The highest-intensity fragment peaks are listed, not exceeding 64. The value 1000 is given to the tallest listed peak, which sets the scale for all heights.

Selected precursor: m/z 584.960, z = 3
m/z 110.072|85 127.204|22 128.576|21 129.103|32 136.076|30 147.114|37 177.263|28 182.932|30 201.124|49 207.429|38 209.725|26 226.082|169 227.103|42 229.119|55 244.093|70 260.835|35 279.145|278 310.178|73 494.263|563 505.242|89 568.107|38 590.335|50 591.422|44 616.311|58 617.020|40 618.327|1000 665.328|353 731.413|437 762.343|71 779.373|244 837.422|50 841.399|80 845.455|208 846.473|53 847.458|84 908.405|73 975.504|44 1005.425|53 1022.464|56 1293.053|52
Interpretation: (ac)-VHPEIINENGNPSYK (secure, 99%)
Formula: C77H117N21O26
Explained intensity: 83%
Observed mass: 1751.858 Da
Order not fixed by the main ion series: V1-H2, P3-E4, G10-N11, P12-S13
What each peak is:
m/z 110.072|85[immonium H] 127.204|22[unassigned] 128.576|21[unassigned] 129.103|32[y1-H2O] 136.076|30[immonium Y] 147.114|37[y1] 177.263|28[unassigned] 182.932|30[unassigned] 201.124|49[unassigned] 207.429|38[unassigned] 209.725|26[unassigned] 226.082|169[int(NE-H2O)] 227.103|42[int(PE)] 229.119|55[unassigned] 244.093|70[int(NE)] 260.835|35[unassigned] 279.145|278[b2] 310.178|73[y2] 494.263|563[y4] 505.242|89[b4] 568.107|38[unassigned] 590.335|50[a5] 591.422|44[unassigned] 616.311|58[unassigned] 617.020|40[unassigned] 618.327|1000[b5] 665.328|353[y6] 731.413|437[b6] 762.343|71[y7-NH3] 779.373|244[y7] 837.422|50[unassigned] 841.399|80[unassigned] 845.455|208[b7] 846.473|53[unassigned] 847.458|84[unassigned] 908.405|73[y8] 975.504|44[unassigned] 1005.425|53[y9-NH3] 1022.464|56[y9] 1293.053|52[unassigned]

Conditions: The sample analysed here came from Homo sapiens. Enzymatic digestion was performed using trypsin. Method used for fragmentation: HCD.